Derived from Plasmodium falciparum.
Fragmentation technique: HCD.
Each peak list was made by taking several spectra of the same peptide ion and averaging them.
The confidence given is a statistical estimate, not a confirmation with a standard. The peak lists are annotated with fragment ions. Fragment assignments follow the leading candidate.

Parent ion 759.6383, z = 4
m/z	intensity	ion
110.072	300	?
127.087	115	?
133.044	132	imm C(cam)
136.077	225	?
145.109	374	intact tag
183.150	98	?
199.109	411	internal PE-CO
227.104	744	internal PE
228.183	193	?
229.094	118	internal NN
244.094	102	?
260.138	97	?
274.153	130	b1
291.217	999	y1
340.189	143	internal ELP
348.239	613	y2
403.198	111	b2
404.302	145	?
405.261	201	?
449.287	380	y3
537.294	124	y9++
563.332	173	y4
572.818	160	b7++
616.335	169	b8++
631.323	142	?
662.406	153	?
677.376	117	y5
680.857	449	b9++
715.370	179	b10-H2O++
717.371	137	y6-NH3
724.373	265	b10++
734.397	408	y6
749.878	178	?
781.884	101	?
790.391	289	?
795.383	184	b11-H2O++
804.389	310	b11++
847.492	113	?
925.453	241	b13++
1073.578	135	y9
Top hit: (itraq4)-EEQLK(itraq4)NNSESC(cam)IELPEIGNNTGK(itraq4) - confident, 99%
Modified residues: an iTRAQ 4-plex tag on the N-terminus, an iTRAQ 4-plex tag on K5, carbamidomethylation on C11 and an iTRAQ 4-plex tag on K23
Molecular formula: C118[13C]9H211N34[15N]3O46S
Intensity explained: 75%
Bond coverage: 15 of 22
Residues whose order the peaks leave open: Q3-N7, I12-E13, P15-I17